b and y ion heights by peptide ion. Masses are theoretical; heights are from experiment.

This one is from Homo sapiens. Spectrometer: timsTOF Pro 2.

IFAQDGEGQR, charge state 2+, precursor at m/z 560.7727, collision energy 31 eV
261.160 622 [b2]
360.199 716 [y3]
489.242 304 [y4]
546.263 525 [y5]
575.282 339 [b5]
661.290 608 [y6]
789.349 754 [y7]
818.368 304 [b8]
860.386 999 [y8]
1007.454 505 [y9]

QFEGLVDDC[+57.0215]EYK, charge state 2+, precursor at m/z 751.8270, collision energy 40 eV
310.176 999 [y2]
575.282 431 [b5]
599.249 876 [y4]
714.276 739 [y5]
829.303 500 [y6]
928.372 746 [y7]
1041.456 185 [y8]
1098.477 486 [y9]
1193.478 185 [b10]
1227.520 410 [y10]

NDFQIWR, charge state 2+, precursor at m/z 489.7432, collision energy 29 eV
361.198 793 [y2]
474.282 830 [y3]
602.341 999 [y4]
618.288 705 [b5]
749.409 905 [y5]
864.436 350 [y6]

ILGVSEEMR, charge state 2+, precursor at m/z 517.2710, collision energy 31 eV
284.197 286 [b3]
306.159 435 [y2]
435.202 303 [y3]
651.277 384 [y5]
750.345 389 [y6]
807.367 999 [y7]
920.451 252 [y8]

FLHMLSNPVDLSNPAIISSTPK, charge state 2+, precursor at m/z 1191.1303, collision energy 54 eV
398.219 999 [b3]
729.375 703 [b6]
843.418 765 [b7]
913.535 365 [y9]
1227.694 448 [y12]